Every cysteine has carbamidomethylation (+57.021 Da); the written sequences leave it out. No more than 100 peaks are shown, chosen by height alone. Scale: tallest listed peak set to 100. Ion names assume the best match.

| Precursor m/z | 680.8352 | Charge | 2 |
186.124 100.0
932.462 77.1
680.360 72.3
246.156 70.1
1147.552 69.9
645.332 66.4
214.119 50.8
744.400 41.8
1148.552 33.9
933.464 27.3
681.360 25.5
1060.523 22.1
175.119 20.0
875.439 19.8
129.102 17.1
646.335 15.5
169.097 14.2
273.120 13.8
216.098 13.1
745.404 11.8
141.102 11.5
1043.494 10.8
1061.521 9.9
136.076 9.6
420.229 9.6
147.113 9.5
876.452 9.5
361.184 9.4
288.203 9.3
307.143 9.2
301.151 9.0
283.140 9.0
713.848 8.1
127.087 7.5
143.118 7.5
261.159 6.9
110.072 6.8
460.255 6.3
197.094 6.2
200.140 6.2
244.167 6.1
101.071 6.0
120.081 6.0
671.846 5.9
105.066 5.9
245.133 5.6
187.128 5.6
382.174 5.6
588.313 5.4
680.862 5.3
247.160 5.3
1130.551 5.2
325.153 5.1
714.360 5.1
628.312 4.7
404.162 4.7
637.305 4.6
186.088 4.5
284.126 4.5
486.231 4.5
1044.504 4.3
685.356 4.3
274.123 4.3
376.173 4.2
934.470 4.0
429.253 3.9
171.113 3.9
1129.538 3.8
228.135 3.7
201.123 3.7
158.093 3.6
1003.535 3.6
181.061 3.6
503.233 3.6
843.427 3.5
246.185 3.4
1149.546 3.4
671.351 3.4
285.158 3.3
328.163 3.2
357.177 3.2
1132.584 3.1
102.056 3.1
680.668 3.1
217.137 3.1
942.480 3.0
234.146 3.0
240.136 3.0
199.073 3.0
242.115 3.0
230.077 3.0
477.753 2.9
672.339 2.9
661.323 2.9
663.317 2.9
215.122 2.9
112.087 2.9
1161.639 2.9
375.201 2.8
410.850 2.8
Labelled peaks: 186.124: a2; 932.462: y9; 246.156: y2; 1147.552: y11; 645.332: y6; 214.119: b2; 744.400: y7; 1148.552: y11 iso1; 933.464: y9 iso1; 1060.523: y10; 175.119: y1; 875.439: y8; 646.335: y6 iso1; 273.120: int. SQG; 216.098: int. SQ; 745.404: y7 iso1; 1043.494: y10-NH3; 1061.521: y10 iso1; 361.184: y3; 301.151: b3; 283.140: b3-H2O; 460.255: y4; 197.094: b2-NH3; 200.140: int. QV-CO; 101.071: Imm-Q; 187.128: a2 iso1; 588.313: y5; 247.160: y2 iso1; 1130.551: y11-H2O iso1; 628.312: y6-NH3; 404.162: int. SQGM; 186.088: int. QG; 284.126: b3-NH3; 486.231: b5; 1044.504: y10-NH3 iso1; 274.123: int. SQG iso1; 934.470: y9 iso2; 1129.538: y11-H2O; 228.135: int. QV; 158.093: y1-NH3; 1149.546: y11 iso2; 285.158: int. VGQ; 215.122: b2 iso1; 112.087: Imm-R-NH3
Proposed peptide: NVSQGMVGQVDAR [very high, 99%]
Mods: none; Formula: C54H93N19O20S; Monoisotopic mass: 1359.6565 Da; Matched intensity: 68%; Bonds covered: 11 of 12; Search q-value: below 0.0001; Source protein: RuvB-like helicase (DPMN_053631, A0A9D4CNQ9); Residues: 40-52; Neutral mass: 1359.656 Da; Order not shown by the fragments: N1-V2

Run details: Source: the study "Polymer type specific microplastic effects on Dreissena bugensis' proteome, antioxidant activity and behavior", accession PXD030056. Material from Dreissena rostriformis bugensis was analysed. Sample details: material: digestive gland. Digested with trypsin. Measured on Q Exactive HF-X.